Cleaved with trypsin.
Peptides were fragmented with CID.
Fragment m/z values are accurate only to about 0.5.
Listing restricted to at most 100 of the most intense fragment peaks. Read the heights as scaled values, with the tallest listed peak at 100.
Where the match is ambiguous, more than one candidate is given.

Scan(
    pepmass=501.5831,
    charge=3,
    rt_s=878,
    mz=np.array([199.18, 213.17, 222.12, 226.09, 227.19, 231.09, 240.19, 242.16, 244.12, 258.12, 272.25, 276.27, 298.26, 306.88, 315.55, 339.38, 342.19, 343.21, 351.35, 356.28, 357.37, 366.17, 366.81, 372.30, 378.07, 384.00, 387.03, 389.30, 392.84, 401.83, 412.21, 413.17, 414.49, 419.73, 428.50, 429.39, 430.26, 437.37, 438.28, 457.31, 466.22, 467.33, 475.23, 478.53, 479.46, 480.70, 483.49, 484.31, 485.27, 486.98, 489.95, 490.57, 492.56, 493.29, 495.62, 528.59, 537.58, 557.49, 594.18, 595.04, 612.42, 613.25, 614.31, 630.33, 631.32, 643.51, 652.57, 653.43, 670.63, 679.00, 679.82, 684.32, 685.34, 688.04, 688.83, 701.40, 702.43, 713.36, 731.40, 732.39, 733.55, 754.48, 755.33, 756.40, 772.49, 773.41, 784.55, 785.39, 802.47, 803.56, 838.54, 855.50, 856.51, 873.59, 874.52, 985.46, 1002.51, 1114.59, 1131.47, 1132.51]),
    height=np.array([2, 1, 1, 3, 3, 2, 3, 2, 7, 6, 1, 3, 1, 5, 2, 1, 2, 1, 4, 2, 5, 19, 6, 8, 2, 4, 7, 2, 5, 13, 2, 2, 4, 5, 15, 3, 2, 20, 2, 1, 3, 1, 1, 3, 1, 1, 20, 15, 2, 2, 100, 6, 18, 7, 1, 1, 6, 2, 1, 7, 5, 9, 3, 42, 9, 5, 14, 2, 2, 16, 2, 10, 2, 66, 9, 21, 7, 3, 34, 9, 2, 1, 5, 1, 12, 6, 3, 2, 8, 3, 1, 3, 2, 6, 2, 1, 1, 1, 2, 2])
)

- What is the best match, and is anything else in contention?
  KADDAEAATEEKPK
Estimated probability: 0.99

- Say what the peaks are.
  y2-NH3 227.19
y2 244.12
b7 2+ 351.35
y6 2+ 366.17
y3 372.30
y7 2+ 401.83
b4-NH3 413.17
y8-H2O 2+ or b9-H2O 2+ 428.50
b9 2+ or y8 2+ 437.37
y11 2+ 595.04
b6-NH3 613.25
b6-NH3 isotope 614.31
y5 or b6 630.33
y12 2+ 652.57
b13 2+ or y13-H2O 2+ 679.00
b7-NH3 684.32
b7-NH3 isotope 685.34
y13 2+ 688.04
b7 701.40
b7 isotope 702.43
y6 731.40
y6 isotope 732.39
b8-NH3 755.33
b8-NH3 isotope 756.40
b8 772.49
b8 isotope 773.41
y7 802.47
y7 isotope 803.56
y8 873.59
y8 isotope 874.52
b11 1131.47